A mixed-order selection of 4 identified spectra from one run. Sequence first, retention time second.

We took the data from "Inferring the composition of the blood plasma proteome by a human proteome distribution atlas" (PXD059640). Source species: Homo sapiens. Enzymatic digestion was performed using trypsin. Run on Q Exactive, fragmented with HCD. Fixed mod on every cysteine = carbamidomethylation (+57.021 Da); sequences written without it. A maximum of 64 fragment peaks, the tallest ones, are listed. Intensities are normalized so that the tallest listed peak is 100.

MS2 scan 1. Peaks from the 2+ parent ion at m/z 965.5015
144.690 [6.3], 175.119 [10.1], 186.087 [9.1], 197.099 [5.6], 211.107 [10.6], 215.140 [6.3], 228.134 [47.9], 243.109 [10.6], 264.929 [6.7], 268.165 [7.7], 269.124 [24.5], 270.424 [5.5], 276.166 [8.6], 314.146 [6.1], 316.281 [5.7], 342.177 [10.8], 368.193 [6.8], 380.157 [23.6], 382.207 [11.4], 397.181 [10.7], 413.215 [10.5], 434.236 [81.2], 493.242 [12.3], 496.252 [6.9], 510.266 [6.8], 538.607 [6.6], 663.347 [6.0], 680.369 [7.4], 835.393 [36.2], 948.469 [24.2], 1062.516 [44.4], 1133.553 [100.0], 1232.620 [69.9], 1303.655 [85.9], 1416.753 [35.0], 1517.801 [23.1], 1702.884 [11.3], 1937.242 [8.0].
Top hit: VQNATLAVANITNADSATR
Reliability: confident
Other candidates: none in contention
Explained peaks: y1 (175.12), int NA (186.09), b2-17 (211.11), int TL (215.14), b2 (228.13), int QN (243.11), y2 (276.17), int QNA (314.15), b3 (342.18), b4 (413.22), y4 (434.24), b5-18 (496.25), b7-18 (680.37), y8 (835.39), y9 (948.47), y10 (1062.52), y11 (1133.55), y12 (1232.62), y13 (1303.66), y14 (1416.75), y15 (1517.80), y17 (1702.88)
RT (min): 61.9

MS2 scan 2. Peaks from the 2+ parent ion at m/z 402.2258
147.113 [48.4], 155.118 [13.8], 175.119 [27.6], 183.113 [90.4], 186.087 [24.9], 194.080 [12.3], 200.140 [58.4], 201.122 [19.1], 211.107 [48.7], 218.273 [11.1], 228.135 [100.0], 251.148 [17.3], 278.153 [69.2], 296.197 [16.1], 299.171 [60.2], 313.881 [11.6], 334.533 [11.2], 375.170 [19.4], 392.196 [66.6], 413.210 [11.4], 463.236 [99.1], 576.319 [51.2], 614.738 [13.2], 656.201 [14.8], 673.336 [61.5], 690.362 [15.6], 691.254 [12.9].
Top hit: LNIANMK
Reliability: confident
Other candidates: none in contention
Explained peaks: y1 (147.11), int AN (186.09), a2 (200.14), b2-17 (211.11), b2 (228.14), y2 (278.15), int NIA (299.17), y3-17 (375.17), y3 (392.20), y4 (463.24), y5 (576.32), y6-17 (673.34), y6 (690.36)
RT (min): 41.3

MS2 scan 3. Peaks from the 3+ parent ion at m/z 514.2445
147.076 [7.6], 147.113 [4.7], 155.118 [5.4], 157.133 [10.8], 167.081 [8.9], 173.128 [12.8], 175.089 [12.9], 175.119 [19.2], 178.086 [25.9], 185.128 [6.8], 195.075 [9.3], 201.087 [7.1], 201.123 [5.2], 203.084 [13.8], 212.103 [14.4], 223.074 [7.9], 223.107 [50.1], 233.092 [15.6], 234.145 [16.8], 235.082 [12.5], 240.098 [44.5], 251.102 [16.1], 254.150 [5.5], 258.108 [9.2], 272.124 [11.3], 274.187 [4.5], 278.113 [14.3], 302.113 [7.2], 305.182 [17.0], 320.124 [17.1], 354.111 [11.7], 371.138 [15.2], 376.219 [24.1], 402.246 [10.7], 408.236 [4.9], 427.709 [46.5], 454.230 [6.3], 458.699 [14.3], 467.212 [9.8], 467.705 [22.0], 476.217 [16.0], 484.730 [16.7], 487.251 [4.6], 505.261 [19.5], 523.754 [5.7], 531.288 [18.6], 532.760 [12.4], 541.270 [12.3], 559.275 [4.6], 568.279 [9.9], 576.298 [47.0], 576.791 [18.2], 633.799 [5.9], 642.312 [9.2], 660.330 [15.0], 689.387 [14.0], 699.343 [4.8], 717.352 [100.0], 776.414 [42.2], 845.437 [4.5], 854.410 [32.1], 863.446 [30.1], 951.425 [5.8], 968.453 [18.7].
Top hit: EQMALNHGEEQVR
Reliability: confident
Other candidates: none in contention
Explained peaks: int AL-28 (157.13), int MA-28 (175.09), y1 (175.12), int AL (185.13), int MA (203.08), b2-18 (240.10), b2 (258.11), y2 (274.19), b3-18 (371.14), y3 (402.25), y7^2 (427.71), y8-17^2 (476.22), y8^2 (484.73), y4 (531.29), y9-17^2 (532.76), y9^2 (541.27), y10-17^2 (568.28), y10^2 (576.79), y11-17^2 (633.80), y11^2 (642.31), y5 (660.33), y6-18 (699.34), y6 (717.35), y7 (854.41), y8-17 (951.43), y8 (968.45)
Apparently also in the isolation window: YSSLAEAASK [z=2] - y1 (147.11), y2 (234.15), b2 (251.10), y3 (305.18), y4 (376.22), y5 (505.26), y6 (576.30), y8 (776.41), y9 (863.45)
RT (min): 31.6

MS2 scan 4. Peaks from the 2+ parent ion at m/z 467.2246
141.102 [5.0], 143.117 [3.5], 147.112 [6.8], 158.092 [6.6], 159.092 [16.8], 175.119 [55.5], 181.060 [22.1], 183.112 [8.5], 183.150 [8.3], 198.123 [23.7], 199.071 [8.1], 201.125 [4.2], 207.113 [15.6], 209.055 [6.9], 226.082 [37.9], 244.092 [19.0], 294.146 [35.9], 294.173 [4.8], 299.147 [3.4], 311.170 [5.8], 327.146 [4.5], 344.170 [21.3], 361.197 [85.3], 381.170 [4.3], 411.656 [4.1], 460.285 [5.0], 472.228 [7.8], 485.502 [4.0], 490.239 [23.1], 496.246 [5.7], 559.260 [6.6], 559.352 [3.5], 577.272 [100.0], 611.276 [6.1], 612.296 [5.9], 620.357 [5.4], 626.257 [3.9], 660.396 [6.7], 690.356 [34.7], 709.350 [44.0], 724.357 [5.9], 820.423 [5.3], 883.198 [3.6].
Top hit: ENISEWR
Reliability: confident
Other candidates: none in contention
Explained peaks: y1-17 (158.09), imm. W (159.09), y1 (175.12), int IS-18 (183.11), int IS (201.13), b2-18 (226.08), b2 (244.09), y2-17 (344.17), y2 (361.20), y3-18 (472.23), y3 (490.24), y4-18 (559.26), y4 (577.27), y5 (690.36)
RT (min): 41.5